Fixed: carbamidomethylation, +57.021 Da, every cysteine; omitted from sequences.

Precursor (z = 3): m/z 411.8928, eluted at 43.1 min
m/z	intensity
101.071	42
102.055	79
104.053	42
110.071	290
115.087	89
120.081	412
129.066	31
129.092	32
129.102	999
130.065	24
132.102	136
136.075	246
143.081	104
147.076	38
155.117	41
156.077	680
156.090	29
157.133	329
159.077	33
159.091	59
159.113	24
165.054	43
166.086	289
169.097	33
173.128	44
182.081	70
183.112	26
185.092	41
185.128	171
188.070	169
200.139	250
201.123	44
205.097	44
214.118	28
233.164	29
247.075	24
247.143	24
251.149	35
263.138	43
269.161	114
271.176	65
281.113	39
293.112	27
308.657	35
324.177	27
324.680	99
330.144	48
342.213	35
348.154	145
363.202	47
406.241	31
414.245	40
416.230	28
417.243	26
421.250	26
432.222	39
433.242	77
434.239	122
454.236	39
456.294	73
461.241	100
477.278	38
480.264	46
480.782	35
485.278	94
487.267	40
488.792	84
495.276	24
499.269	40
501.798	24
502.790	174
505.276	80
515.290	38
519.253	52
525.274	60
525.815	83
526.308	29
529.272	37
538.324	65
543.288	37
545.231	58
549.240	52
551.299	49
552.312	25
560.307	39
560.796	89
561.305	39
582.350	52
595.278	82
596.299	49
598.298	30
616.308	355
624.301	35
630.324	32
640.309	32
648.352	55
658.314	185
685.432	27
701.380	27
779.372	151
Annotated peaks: 110.071 -> immonium H, 136.075 -> immonium Y, 156.077 -> y1, 157.133 -> a2, 185.128 -> b2, 214.118 -> int. AAA, 251.149 -> y2-H2O, 269.161 -> y2, 271.176 -> int. AAK, 308.657 -> y5 2+, 330.144 -> int. YPS-H2O, 342.213 -> int. AAAK, 348.154 -> int. YPS, 363.202 -> int. AKY, 432.222 -> y3, 434.239 -> int. AAKY, 454.236 -> y7 2+, 461.241 -> int. PSYI, 519.253 -> y4, 525.274 -> y9 2+, 560.796 -> y10 2+, 598.298 -> y5-H2O, 616.308 -> y5, 779.372 -> y6
Candidate peptides:
- IAAAKYPSYIH: very strong
PTMs: none
Chemical formula: C59H88N14O15
Mass error: +1.0 ppm
Intensity explained: 37%
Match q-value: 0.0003
Neutral mass: 1232.657 Da
Peptide ends: one end was not made by the enzyme
Residues the ladder does not order: none

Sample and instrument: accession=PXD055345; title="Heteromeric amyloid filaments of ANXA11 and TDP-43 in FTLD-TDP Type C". The sample was taken from Homo sapiens. Sample conditions: material: prefrontal cortex, sarkosyl-insoluble filament extract; clinical group: FTLD-TDP type C; extract: sarkosyl-insoluble, chymotrypsin digest; fraction: 1. Proteolytic enzyme: chymotrypsin. MS2 spectra: HCD, acquired on Q Exactive Plus.